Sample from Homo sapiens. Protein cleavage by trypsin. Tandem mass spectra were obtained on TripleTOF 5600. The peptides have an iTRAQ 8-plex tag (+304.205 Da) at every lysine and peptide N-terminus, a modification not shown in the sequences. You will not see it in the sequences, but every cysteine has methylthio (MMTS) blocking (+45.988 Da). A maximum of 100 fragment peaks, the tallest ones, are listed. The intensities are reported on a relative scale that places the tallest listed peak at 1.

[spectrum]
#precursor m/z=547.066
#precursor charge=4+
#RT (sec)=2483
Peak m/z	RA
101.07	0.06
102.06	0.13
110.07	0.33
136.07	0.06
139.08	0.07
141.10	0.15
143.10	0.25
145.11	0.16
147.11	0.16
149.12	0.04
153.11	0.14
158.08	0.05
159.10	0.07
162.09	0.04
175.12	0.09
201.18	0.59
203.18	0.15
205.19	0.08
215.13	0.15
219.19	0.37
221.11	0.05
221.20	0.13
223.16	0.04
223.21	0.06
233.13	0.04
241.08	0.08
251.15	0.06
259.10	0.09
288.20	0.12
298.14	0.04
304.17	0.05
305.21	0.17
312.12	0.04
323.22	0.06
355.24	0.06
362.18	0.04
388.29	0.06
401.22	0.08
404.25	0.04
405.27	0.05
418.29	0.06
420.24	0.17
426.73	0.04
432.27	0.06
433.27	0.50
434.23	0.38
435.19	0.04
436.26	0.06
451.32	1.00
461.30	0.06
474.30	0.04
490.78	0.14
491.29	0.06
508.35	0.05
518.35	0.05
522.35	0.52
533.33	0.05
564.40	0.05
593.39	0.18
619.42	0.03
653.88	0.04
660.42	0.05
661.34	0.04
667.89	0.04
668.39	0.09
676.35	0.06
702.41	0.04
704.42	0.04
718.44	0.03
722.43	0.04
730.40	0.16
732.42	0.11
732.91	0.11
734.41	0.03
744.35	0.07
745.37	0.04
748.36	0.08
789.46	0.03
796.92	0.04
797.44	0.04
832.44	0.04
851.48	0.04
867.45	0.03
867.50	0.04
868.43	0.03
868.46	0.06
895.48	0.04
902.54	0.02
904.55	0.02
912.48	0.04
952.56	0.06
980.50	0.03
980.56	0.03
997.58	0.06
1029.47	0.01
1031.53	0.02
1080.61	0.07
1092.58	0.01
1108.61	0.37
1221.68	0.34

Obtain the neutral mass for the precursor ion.
In daltons, 2184.235, from (m/z − 1.00728) × 4.

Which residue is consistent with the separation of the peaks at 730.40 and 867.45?
gap=137.05; residue=histidine (H); residue mass=137.06

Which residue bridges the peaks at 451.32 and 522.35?
The step is 71.03; alanine (A) has residue mass 71.04 and matches it.

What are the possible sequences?
QPAEHLQLLEEAAK
Confidence: near certain

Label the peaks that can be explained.
451.32,y_1
522.35,y_2
593.39,y_3
722.43,y_4
851.48,y_5
433.27,b_1
730.40,b_4
867.45,b_5
434.23,b_5²⁺
980.56,b_6
490.78,b_6²⁺
1108.61,b_7
1221.68,b_8
667.89,b_9²⁺
732.42,b_10²⁺
796.92,b_11²⁺
832.44,b_12²⁺
704.42,y_4-H2O
405.27,a_1
702.41,a_4
1080.61,a_7
223.16,HL-CO internal
251.15,HL internal
102.06,immonium E
110.07,immonium H
305.21,tag ion

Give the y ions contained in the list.
y1, y2, y3, y4 and y5.